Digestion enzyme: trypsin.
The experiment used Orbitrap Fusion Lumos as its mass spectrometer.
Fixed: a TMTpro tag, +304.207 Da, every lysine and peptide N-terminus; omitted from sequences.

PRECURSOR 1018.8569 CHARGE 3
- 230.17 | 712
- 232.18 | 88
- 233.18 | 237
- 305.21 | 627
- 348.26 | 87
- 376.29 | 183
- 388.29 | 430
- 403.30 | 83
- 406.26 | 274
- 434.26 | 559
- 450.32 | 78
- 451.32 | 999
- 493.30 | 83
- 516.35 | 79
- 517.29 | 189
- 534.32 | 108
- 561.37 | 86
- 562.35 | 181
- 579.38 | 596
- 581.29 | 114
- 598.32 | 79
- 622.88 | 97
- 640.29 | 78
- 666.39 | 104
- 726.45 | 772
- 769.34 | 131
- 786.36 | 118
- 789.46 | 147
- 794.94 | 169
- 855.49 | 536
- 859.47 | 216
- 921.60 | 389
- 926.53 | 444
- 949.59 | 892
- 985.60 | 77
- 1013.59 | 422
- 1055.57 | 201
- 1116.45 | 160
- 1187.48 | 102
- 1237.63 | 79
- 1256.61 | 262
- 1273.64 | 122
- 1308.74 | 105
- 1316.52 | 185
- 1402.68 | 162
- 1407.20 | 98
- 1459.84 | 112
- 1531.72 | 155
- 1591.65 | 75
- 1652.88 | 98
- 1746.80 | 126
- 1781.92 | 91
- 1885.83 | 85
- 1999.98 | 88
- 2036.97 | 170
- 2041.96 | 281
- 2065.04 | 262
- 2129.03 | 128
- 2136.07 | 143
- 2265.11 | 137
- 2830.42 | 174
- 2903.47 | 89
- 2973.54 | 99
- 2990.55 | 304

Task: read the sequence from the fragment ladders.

The neutral mass of the precursor (m/z 1018.8569, 3+) is 3053.549 Da.

From the C-terminus, the y series, with water plus one proton (19.018) as its origin:
y1 451.32: +432.30 = K(+304.21)
y2 579.38: +128.06 = Q
y3 726.45: +147.07 = F
y4 855.49: +129.04 = E
y5 926.53: +71.04 = A
y6 1055.57: +129.04 = E
y(n) 1273.64: +218.07 = a gap, perhaps A + M(+15.99), or M + S
y(n) 1402.68: +129.04 = E
y(n) 1531.72: +129.04 = E
y(n) 1746.80: +215.08 = a gap, perhaps N + T, or Q + S
y(n) 2041.96: +295.16 = an open gap
MH+ minus the last y ion: 1012.60 = an open gap

b series read N-terminus first; origin at a proton (1.007):
b1 434.26: +433.25 = E with the terminal +304.21
b2 581.29: +147.03 = M(+15.99)
b3 1013.59: +432.30 = K(+304.21)
b(n) 1308.74: +295.15 = an open gap
b(n) 1652.88: +344.14 = an open gap
b(n) 1781.92: +129.04 = E
b(n) 1999.98: +218.06 = a gap, perhaps A + M(+15.99), or M + S
b(n) 2129.03: +129.05 = E

From these steps alone: EM[+15.9949]K[gap 295.15][gap 215.08]EE[gap 218.06]EAEFQK.

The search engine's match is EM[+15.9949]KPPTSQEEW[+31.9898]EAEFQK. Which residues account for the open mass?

295.15 = PPT (calculated 295.153)
215.08 = SQ (calculated 215.091)
218.06 = W[+31.9898] (calculated 218.069)
Calculated mass 3053.547 Da; observed 3053.549 Da.

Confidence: good, 90%
Annotation: 451.32 = y1; 579.38 = y2; 726.45 = y3; 855.49 = y4; 926.53 = y5; 1055.57 = y6; 1273.64 = y7; 1402.68 = y8; 1531.72 = y9; 1746.80 = y11; 2041.96 = y14; 1237.63 = y15^2+; 434.26 = b1; 581.29 = b2; 1013.59 = b3; 1308.74 = b6; 1652.88 = b9; 1781.92 = b10; 1999.98 = b11; 2129.03 = b12; 561.37 = y2-18; 562.35 = y2-17; 1256.61 = y7-17; 517.29 = b2-64; 949.59 = b3-64; 1459.84 = b8-64; 2065.04 = b12-64; 2136.07 = b13-64; 2265.11 = b14-64; 406.26 = a1; 985.60 = a3; 640.29 = int. PPTSQE; 305.21 = whole tag